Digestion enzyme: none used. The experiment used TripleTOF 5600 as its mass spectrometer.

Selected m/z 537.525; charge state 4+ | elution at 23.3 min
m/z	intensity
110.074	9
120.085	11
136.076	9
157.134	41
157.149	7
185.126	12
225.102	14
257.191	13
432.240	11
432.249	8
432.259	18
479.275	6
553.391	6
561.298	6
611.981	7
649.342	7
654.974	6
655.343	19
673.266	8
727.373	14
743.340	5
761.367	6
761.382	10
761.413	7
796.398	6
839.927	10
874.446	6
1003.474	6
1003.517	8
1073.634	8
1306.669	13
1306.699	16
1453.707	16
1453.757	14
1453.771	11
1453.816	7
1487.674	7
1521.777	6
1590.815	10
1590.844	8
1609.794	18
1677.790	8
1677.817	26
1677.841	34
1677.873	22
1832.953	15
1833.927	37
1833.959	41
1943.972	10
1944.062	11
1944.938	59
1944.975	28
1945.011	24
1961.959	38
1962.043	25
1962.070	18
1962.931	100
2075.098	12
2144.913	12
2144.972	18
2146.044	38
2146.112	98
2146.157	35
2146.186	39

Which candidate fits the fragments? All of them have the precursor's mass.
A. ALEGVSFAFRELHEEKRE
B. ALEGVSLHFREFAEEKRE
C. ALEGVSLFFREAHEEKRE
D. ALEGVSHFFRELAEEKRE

D. Totals of matched b and y ions: 9 for A, 10 for B, 9 for C and 15 for D.

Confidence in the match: 0.99
Peak labels:
110.074 imm H
157.134 a2
185.126 b2
432.259 y3
561.298 y4
611.981 y15 3+
654.974 y16 3+
727.373 y11 2+
761.382 y6
874.446 y7
1003.517 y8
1306.669 y10
1453.757 y11
1590.815 y12
1677.841 y13
1833.927 y15
1944.938 y16-H2O
1962.931 y16